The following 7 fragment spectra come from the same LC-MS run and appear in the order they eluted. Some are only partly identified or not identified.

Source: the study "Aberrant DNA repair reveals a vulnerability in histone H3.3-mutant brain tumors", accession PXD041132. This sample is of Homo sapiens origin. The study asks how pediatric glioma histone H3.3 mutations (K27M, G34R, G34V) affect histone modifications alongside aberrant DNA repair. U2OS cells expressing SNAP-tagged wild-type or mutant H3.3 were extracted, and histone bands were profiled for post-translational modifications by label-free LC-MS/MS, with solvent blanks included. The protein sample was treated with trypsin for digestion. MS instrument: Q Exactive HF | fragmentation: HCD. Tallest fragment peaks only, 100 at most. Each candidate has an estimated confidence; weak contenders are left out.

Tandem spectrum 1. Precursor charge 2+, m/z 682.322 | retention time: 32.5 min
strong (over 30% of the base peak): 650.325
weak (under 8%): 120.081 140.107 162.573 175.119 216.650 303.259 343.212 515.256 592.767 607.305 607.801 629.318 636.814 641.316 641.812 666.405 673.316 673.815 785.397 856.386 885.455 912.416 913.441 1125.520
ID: K[+56.0262]WREEQM[+15.9949]ER
Probability: 0.35
Fragment matches:
175.119,y1 +R
785.397,b5
913.441,b6 +Q
515.256,y4-CH4SO
343.212,a2
885.455,a6
650.325,precursor-CH4SO 2+
673.316,precursor-H2O 2+
673.815,precursor-NH3 2+

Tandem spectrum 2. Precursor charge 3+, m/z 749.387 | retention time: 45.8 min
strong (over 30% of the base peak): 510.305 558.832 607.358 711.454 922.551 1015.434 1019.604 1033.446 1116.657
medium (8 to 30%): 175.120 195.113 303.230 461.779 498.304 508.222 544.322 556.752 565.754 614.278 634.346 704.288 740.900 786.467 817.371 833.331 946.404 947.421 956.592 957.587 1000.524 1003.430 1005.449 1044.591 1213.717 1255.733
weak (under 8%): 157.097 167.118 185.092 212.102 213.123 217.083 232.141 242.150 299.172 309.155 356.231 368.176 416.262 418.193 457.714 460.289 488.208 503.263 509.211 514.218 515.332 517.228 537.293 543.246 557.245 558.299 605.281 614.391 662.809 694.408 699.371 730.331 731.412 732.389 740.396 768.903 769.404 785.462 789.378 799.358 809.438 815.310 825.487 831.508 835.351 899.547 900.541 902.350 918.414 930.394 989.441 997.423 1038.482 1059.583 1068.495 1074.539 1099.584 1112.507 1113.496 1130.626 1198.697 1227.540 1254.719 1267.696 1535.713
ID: TDSREDEISPPPPNPVVK[+56.0262]GR
Probability: 0.90
Mods: propionylation on K18
From protein: cAMP-dependent protein kinase type I-alpha regulatory subunit (PRKAR1A, P10644)
Location: 75-94
Protein's organism: Homo sapiens
Order taken from the database: T1-D2, S3-D6, I8-S9, P13-N14, P15-V16
Fragment matches:
175.120,y1 +R
232.141,y2 +G
416.262,y3 +K[+56.0262]
515.332,y4 +V
711.454,y6 +PV
356.231,y6 2+
922.551,y8 +PN
461.779,y8 2+
1019.604,y9 +P
510.305,y9 2+
1116.657,y10 +P
558.832,y10 2+
1213.717,y11 +P
607.358,y11 2+
217.083,b2 +TD
704.288,b6
833.331,b7 +E
1033.446,b9 +IS
517.228,b9 2+
565.754,b10 2+ +P
614.278,b11 2+ +P
662.809,b12 2+ +P
1535.713,b14 +PN
498.304,y4-NH3
1015.434,b9-H2O
508.222,b9-H2O 2+
556.752,b10-H2O 2+
557.245,b10-NH3 2+
605.281,b11-H2O 2+
1005.449,a9
157.097,SP-CO internal
167.118,PP-CO internal
185.092,SP internal
195.113,PP internal
212.102,PN internal
242.150,K[+56.0262]G internal
309.155,PPN internal
488.208,DSRE internal
503.263,PPPPN internal

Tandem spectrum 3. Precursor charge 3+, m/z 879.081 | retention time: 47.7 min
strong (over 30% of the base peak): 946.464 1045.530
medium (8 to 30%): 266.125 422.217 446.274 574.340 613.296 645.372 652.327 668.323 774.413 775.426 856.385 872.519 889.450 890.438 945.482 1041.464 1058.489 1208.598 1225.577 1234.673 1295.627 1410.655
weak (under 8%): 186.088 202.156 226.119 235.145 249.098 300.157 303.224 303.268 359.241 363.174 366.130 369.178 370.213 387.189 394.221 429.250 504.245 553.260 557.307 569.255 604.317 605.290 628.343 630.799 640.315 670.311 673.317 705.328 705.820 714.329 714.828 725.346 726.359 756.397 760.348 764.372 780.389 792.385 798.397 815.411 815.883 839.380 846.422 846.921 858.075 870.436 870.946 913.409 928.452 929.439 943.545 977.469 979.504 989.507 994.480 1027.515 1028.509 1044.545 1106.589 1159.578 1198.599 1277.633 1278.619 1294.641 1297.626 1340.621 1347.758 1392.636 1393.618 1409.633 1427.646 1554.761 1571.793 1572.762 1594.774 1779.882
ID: HQGVM[+15.9949]VGMGQK[+56.0262]DSYVGDEAQSK[+56.0262]R
Probability: 0.90
Mods: oxidation on M5, propionylation on K11 and propionylation on K22
Order taken from the database: H1-Q2, G3-V4, K22-R23
Fragment matches:
359.241,y2 +K[+56.0262]R
446.274,y3 +S
574.340,y4 +Q
645.372,y5 +A
774.413,y6 +E
889.450,y7 +D
946.464,y8 +G
1045.530,y9 +V
1208.598,y10 +Y
1295.627,y11 +S
1410.655,y12 +D
705.820,y12 2+
1594.774,y13 +K[+56.0262]
1779.882,y15 +GQ
890.438,y15 2+
266.125,b2 +HQ
422.217,b4 +GV
569.255,b5 +M[+15.9949]
668.323,b6 +V
725.346,b7 +G
363.174,b7 2+
856.385,b8 +M
913.409,b9 +G
1041.464,b10 +Q
1225.577,b11 +K[+56.0262]
613.296,b11 2+
1340.621,b12 +D
1427.646,b13 +S
714.329,b13 2+
429.250,y3-NH3
557.307,y4-NH3
628.343,y5-NH3
756.397,y6-H2O
928.452,y8-H2O
929.439,y8-NH3
1027.515,y9-H2O
1028.509,y9-NH3
1277.633,y11-H2O
1278.619,y11-NH3
1392.636,y12-H2O
1393.618,y12-NH3
249.098,b2-NH3
792.385,b8-CH4SO
977.469,b10-CH4SO
1409.633,b13-H2O
705.328,b13-H2O 2+
394.221,a4
186.088,QG internal
300.157,K[+56.0262]D internal
366.130,DSY internal
369.178,K[+56.0262]DS-H2O internal
370.213,GQK[+56.0262] internal
387.189,K[+56.0262]DS internal
714.828,b13 2+ iso1

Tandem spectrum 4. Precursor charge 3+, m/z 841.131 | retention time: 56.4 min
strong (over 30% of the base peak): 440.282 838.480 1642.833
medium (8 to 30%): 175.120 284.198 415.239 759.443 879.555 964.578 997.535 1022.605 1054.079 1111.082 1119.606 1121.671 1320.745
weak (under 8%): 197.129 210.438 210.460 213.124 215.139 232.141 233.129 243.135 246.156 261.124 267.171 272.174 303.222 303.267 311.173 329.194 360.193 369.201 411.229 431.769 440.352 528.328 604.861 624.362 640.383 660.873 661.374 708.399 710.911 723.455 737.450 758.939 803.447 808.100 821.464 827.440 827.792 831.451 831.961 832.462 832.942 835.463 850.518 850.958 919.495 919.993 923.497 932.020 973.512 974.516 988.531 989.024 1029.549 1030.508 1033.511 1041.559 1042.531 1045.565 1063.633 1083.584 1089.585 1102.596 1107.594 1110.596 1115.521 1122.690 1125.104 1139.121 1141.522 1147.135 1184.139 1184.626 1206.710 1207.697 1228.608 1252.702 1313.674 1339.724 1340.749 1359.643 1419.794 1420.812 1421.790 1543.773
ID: VK[+56.0262]MIMATNRPDTLDPALLRPGR
Probability: 0.90
Mods: propionylation on K2
From protein: 26S proteasome regulatory subunit 10B (PSMC6, P62333)
Location: 273-294
Protein's organism: Homo sapiens
Order taken from the database: V1-K2, A6-T7, N8-D11, T12-D14, P15-R19
Fragment matches:
175.120,y1 +R
232.141,y2 +G
329.194,y3 +P
879.555,y8
440.282,y8 2+
604.861,y11 2+ +TLD
932.020,y17 2+
997.535,y18 2+ +M
1054.079,y19 2+ +I
1119.606,y20 2+ +M
284.198,b2 +VK[+56.0262]
415.239,b3 +M
528.328,b4 +I
831.451,b7 +MAT
1313.674,b11
1642.833,b14 +TLD
431.769,y8-NH3 2+
923.497,y17-NH3 2+
988.531,y18-H2O 2+
989.024,y18-NH3 2+
1045.565,y19-NH3 2+
1110.596,y20-H2O 2+
1111.082,y20-NH3 2+
267.171,b2-NH3
1083.584,b9-H2O
835.463,precursor-NH3 3+
197.129,TL-H2O internal
215.139,TL internal

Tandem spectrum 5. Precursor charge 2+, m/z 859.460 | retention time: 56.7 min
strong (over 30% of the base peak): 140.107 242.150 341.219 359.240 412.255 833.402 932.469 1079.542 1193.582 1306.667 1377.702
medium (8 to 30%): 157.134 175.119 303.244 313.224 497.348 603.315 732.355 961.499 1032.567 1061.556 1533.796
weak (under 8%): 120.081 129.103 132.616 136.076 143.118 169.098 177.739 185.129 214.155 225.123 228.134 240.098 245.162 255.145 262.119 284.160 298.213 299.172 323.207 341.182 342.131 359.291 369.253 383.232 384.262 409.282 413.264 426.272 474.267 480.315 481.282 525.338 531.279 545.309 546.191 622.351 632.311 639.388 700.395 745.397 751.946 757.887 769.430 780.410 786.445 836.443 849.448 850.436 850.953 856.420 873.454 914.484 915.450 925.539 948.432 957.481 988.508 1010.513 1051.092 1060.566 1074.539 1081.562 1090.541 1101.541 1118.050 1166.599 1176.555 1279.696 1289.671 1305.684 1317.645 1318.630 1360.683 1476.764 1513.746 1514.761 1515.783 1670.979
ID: K[+56.0262]GVAINFVTEEDK[+56.0262]R
Probability: 0.90
Mods: propionylation on K1 and propionylation on K13
From protein: Eukaryotic initiation factor 4A-II (EIF4A2, Q14240)
Location: 370-383
Protein's organism: Homo sapiens
Order taken from the database: none
Fragment matches:
175.119,y1 +R
359.240,y2 +K[+56.0262]
474.267,y3 +D
603.315,y4 +E
732.355,y5 +E
833.402,y6 +T
932.469,y7 +V
1079.542,y8 +F
1193.582,y9 +N
1306.667,y10 +I
1377.702,y11 +A
1476.764,y12 +V
1533.796,y13 +G
242.150,b2 +K[+56.0262]G
341.219,b3 +V
412.255,b4 +A
525.338,b5 +I
639.388,b6 +N
786.445,b7 +F
915.450,y7-NH3
1176.555,y9-NH3
1360.683,y11-NH3
1515.783,y13-H2O
225.123,b2-NH3
323.207,b3-H2O
622.351,b6-NH3
769.430,b7-NH3
157.134,a1
214.155,a2
313.224,a3
384.262,a4
497.348,a5
850.953,precursor-NH3 2+
185.129,AI internal
228.134,IN internal
262.119,NF internal
299.172,AIN internal
120.081,imm. F

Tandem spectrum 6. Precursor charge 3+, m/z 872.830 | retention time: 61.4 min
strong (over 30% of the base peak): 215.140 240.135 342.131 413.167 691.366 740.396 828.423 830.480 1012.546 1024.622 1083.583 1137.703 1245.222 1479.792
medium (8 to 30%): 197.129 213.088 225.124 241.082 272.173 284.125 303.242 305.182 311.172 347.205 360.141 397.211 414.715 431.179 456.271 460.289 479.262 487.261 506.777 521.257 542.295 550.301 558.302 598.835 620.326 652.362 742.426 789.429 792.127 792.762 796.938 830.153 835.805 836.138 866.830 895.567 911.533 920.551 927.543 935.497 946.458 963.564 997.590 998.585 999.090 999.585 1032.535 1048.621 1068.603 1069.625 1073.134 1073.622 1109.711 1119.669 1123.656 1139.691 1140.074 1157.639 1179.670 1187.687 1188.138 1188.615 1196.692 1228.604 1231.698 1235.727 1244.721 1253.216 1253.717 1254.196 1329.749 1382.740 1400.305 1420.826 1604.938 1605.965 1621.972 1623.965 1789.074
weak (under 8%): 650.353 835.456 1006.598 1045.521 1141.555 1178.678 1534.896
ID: EIQTAVRLLLPGELAK[+56.0262]HAVSEGTK
Probability: 0.90
Mods: propionylation on K16
Order taken from the database: E1-I2, A5-L8, G12-E13, S20-E21, G22-K24
Fragment matches:
305.182,y3 +GTK
521.257,y5 +SE
620.326,y6 +V
691.366,y7 +A
828.423,y8 +H
414.715,y8 2+
1012.546,y9 +K[+56.0262]
506.777,y9 2+
1083.583,y10 +A
542.295,y10 2+
598.835,y11 2+ +L
1382.740,y13 +GE
1479.792,y14 +P
740.396,y14 2+
796.938,y15 2+ +L
1073.134,y20 2+
1123.656,y21 2+ +T
1187.687,y22 2+ +Q
792.127,y22 3+
911.533,b8
456.271,b8 2+
1024.622,b9 +L
1137.703,b10 +L
1420.826,b13 +PGE
1604.938,b15 +LA
1789.074,b16 +K[+56.0262]
963.564,b17 2+ +H
999.090,b18 2+ +A
1048.621,b19 2+ +V
1178.678,y22-H2O 2+
1235.727,y23-NH3 2+
225.124,b2-H2O
1006.598,b9-H2O
215.140,a2
1109.711,a10
866.830,precursor-H2O 3+
284.125,PGE internal
397.211,LPGE internal
999.585,b18 2+ iso1

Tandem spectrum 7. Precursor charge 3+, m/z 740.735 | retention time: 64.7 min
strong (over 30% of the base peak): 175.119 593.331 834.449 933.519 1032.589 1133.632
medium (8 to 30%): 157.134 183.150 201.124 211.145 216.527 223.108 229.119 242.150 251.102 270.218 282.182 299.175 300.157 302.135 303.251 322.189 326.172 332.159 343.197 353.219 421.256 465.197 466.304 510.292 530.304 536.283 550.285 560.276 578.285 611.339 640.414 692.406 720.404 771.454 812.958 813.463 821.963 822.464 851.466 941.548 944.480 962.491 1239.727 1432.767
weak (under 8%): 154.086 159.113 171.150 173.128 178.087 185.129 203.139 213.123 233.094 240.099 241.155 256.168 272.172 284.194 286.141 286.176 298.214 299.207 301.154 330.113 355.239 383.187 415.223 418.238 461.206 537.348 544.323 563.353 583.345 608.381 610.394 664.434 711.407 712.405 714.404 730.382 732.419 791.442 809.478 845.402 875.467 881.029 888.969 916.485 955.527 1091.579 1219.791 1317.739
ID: YSVDIPLDK[+56.0262]TVVNK[+56.0262]DVFR
Probability: 0.90
Mods: propionylation on K9 and propionylation on K14
From protein: Large ribosomal subunit protein eL27 (RPL27, P61353)
Location: 85-102
Protein's organism: Homo sapiens
Order taken from the database: Y1-S2, V3-D4, P6-L7
Fragment matches:
175.119,y1 +R
322.189,y2 +F
421.256,y3 +V
536.283,y4 +D
720.404,y5 +K[+56.0262]
834.449,y6 +N
933.519,y7 +V
1032.589,y8 +V
1133.632,y9 +T
1317.739,y10 +K[+56.0262]
1432.767,y11 +D
821.963,y13 2+ +PL
251.102,b2 +YS
465.197,b4 +VD
578.285,b5 +I
916.485,y7-NH3
812.958,y13-H2O 2+
233.094,b2-H2O
332.159,b3-H2O
560.276,b5-H2O
223.108,a2
550.285,a5
173.128,TV-CO internal
183.150,IP-CO internal
201.124,TV internal
211.145,IP internal
229.119,DI internal
286.176,K[+56.0262]T internal
300.157,DK[+56.0262] internal
302.135,SVD internal
326.172,DIP internal
510.292,PLDK[+56.0262] internal
611.339,PLDK[+56.0262]T internal
813.463,y13-H2O 2+ iso1
822.464,y13 2+ iso1